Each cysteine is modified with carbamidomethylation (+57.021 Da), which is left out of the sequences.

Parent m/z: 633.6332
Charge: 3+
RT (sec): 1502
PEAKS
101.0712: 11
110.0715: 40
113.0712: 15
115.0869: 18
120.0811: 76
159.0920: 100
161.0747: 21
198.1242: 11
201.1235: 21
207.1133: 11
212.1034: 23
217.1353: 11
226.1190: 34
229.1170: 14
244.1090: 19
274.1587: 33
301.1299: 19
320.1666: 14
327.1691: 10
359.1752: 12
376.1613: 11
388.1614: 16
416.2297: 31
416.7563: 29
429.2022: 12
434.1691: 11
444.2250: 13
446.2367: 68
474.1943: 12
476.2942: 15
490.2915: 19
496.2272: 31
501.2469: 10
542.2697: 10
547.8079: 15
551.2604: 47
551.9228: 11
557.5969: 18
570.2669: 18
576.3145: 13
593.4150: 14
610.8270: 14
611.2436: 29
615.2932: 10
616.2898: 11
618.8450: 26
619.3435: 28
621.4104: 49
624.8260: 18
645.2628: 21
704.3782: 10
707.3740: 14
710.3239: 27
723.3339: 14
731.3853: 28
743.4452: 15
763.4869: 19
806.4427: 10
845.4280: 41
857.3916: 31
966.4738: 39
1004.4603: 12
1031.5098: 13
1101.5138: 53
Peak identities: 496.2272 y(4) | 710.3239 y(6) +VD | 857.3916 y(7) +F | 429.2022 y(7) 2+ | 1004.4603 y(8) +F | 1101.5138 y(9) +P | 551.2604 y(9) 2+ | 723.3339 y(12) 2+ +TGW | 557.5969 y(14) 3+ +PQ | 229.1170 b(2) +ID | 201.1235 a(2) | 327.1691 int. PQT | 570.2669 int. PQTGW | 101.0712 immonium Q | 110.0715 immonium H | 120.0811 immonium F | 159.0920 immonium W
Rank 1: IDPQTGWPFFVDHN(-17.03)SR
Probability correct: 0.70
Neutral mass: 1897.878 Da

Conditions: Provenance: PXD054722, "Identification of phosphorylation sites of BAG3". The sample was sourced from Homo sapiens. Sample conditions: strain: HEK293; material: cells; genotype: BAG3-FLAG + CaMKIIδ(D-S)-Myc overexpression; extract: anti-FLAG immunoprecipitate, BAG3 gel band, trypsin digest. Digestion was done with trypsin. The mass spectrometer used was Q Exactive, with HCD as the fragmentation method.